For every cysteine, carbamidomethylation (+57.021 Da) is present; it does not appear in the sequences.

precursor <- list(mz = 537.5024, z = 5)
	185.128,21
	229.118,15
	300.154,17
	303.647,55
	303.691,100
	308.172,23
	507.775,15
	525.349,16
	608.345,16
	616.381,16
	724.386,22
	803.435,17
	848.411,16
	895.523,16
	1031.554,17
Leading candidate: AVHIASYLTTGQIIALDLYDHKLK
Posterior probability: 60%
Close rivals: anything else (40%)
Peak labels: 300.154 is internal ALD, 308.172 is b3+, 507.775 is y8-NH3++, 525.349 is y4+, 608.345 is y10++, 724.386 is b7-H2O+, 803.435 is y6+, 1031.554 is y8+

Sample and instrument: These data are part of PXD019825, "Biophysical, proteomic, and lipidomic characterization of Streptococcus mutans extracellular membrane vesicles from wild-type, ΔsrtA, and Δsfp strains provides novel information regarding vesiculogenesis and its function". The material is from Streptococcus mutans serotype C. Conditions of this sample: material: cytoplasmic membrane; medium: Terleckyj defined medium; genotype: wild type. The proteins were cleaved with trypsin. The experiment used Q Exactive HF as its mass spectrometer.